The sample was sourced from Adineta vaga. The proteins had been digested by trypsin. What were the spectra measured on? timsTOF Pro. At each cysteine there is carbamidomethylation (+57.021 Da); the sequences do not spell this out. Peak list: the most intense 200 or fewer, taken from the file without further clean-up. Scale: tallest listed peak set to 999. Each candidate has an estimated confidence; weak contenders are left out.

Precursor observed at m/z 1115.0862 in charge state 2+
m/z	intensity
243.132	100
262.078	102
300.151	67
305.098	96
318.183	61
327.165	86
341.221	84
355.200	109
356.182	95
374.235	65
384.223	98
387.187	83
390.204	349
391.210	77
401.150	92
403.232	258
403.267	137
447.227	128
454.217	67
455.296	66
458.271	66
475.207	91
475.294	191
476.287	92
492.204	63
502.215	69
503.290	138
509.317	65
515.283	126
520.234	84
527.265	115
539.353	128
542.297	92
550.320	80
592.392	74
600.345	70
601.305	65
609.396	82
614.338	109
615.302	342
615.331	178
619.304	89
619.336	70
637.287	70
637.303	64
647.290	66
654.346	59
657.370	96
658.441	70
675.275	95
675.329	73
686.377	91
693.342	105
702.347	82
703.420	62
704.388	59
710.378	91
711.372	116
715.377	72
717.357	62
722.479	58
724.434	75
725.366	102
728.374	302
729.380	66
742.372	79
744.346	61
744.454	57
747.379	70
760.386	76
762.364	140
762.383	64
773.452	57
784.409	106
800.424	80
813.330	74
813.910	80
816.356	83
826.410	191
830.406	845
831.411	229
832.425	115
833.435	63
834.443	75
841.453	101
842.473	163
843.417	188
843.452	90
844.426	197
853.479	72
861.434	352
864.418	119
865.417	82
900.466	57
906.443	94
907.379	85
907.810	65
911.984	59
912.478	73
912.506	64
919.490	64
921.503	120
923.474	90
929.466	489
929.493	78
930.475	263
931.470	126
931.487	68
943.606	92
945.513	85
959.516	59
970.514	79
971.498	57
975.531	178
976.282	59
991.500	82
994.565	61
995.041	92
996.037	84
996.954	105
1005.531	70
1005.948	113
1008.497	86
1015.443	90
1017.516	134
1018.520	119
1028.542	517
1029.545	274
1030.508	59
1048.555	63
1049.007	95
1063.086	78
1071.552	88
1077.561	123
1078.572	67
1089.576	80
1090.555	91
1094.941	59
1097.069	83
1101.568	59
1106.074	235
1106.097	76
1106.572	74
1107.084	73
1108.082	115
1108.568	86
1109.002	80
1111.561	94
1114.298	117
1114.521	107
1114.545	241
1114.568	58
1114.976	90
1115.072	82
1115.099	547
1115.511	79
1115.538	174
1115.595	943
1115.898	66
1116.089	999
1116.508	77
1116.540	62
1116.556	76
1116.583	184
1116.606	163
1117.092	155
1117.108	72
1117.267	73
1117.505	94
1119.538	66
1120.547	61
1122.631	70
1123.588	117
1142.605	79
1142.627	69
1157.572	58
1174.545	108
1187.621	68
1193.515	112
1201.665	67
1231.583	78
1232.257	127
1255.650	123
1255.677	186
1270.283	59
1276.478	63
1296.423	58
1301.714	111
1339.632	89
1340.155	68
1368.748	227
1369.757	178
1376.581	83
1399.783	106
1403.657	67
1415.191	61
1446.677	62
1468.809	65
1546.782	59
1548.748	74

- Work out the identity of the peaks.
  y4+ = 614.338, y6+ = 830.406, y7+ = 929.466, y8+ = 1028.542, y10+ = 1255.677, y11+ = 1368.748, b2+ = 243.132, b3+ = 390.204, b4+ = 503.290, b6+ = 675.329, b7+ = 762.364, b8+ = 861.434, b11+ = 1201.665, b13+ = 1399.783, y5-H2O+ = 725.366, y10-H2O++ = 619.336, y16-NH3++ = 911.984, b5-H2O+ = 542.297, b7-H2O+ = 744.346, b8-H2O+ = 843.417, b10-NH3+ = 1071.552, b14-H2O+ = 1468.809, a4+ = 475.294, precursor-H2O++ = 1106.097, precursor++ = 1115.099, int(FLG) = 318.183, int(LNL) = 341.221, int(EFLG) = 447.227, b3+ iso1 = 391.210, y6+ iso1 = 831.411, b8-H2O+ iso1 = 844.426, y16-NH3++ iso1 = 912.478, y7+ iso1 = 930.475, y7+ iso2 = 931.470, y8+ iso1 = 1029.545, precursor++ iso1 = 1115.595, precursor++ iso2 = 1116.089, y11+ iso1 = 1369.757

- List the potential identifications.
  LEFLGDSVLNLVVSEYLYR
Chance of being right: 90%
Could also be: n/a
Looks chimeric with: DVTADLILEELADESVIDLR, 2+, precursor 1115.08. Ions: b4+ = 387.187, y3+ = 403.232, b5+ = 502.215, b6+ = 615.302, b9+ = 970.514, y9+ = 1017.516